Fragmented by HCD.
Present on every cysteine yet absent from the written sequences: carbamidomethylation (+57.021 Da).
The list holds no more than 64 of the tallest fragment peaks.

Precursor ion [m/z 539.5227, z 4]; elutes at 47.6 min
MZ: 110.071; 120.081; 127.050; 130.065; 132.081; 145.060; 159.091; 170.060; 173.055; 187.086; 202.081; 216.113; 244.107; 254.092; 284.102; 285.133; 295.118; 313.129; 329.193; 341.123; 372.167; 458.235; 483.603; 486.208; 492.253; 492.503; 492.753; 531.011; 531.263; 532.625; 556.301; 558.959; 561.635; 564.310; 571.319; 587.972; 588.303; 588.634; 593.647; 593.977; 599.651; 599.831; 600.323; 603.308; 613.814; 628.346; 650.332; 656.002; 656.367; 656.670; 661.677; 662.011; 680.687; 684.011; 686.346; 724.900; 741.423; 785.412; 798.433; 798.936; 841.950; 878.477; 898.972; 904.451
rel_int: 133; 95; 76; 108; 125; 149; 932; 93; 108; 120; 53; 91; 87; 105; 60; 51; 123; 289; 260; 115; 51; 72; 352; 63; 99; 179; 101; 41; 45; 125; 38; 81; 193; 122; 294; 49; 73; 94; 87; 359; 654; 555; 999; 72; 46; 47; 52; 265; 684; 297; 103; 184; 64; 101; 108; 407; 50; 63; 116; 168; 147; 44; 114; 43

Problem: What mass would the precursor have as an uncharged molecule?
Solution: Subtract 1.00728 from the m/z and multiply the result by 4: 2154.062 Da.

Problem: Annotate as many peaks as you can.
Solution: immonium H 110.071; immonium F 120.081; a2 145.060; immonium W 159.091; b2 173.055; int. NS 202.081; int. GW-CO 216.113; int. GW 244.107; int. FH 285.133; b3-H2O 341.123; int. SFH 372.167; y13+++ 483.603; int. NSFH 486.208; y14+++ 532.625; y15+++ 561.635; y10++ 564.310; y16+++ 599.651; y11++ 599.831; y12++ 656.367; y17+++ 661.677; y17+++ isotope 662.011; y18+++ 680.687; y13++ 724.900; y14++ 798.433; y14++ isotope 798.936; y15++ 841.950; y16++ 898.972

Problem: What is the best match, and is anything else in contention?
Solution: DGWNSFHIASREGDPLILQ, probable

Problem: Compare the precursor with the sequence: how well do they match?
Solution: Calculated m/z 539.5196 implies an error of +5.7 ppm.

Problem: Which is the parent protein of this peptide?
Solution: Ankyrin repeat domain-containing protein 16 (ANKRD16, Q6P6B7), residues 136 to 154.

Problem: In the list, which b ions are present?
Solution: b2.

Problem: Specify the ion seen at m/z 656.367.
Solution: m/z 656.367 is identified as y12++, representing the last 12 residues (IASREGDPLILQ), charge 2+.